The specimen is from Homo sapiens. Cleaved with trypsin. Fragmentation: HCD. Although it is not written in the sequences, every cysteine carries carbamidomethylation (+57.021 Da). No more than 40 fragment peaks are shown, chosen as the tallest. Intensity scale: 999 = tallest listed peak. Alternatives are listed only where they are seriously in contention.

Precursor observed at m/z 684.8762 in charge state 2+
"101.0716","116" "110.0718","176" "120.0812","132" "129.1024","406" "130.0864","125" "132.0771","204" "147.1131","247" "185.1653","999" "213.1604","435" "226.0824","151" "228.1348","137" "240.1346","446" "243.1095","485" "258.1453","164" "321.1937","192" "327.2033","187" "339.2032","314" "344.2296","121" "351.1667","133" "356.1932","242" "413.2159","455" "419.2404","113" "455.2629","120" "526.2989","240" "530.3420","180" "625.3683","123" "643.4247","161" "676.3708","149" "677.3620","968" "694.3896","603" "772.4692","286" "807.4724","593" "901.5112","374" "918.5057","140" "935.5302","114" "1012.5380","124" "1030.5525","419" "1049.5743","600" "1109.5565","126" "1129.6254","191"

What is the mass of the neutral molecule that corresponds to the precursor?
1367.738 Da, the result of (m/z minus 1.00728) times 2.

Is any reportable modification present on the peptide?
Yes, list cyclisation to pyroglutamate on the N-terminus.

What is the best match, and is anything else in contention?
  (-17.03)-QKVEEELNRLK (good)

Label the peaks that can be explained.
- y1, 147.1131
- y4, 530.3420
- y5, 643.4247
- y6, 772.4692
- y7, 901.5112
- y8, 1030.5525
- y9, 1129.6254
- b2, 240.1346
- b3, 339.2032
- b9, 1109.5565
- y1-H2O, 129.1024
- y1-NH3, 130.0864
- y8-H2O, 1012.5380
- b3-H2O, 321.1937
- prec-NH3^2, 676.3708
- imm. Q, 101.0716

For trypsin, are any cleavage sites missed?
2, on the C-terminal side of K2 and R9.

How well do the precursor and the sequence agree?
Calc. m/z 684.8777, error -2.2 ppm.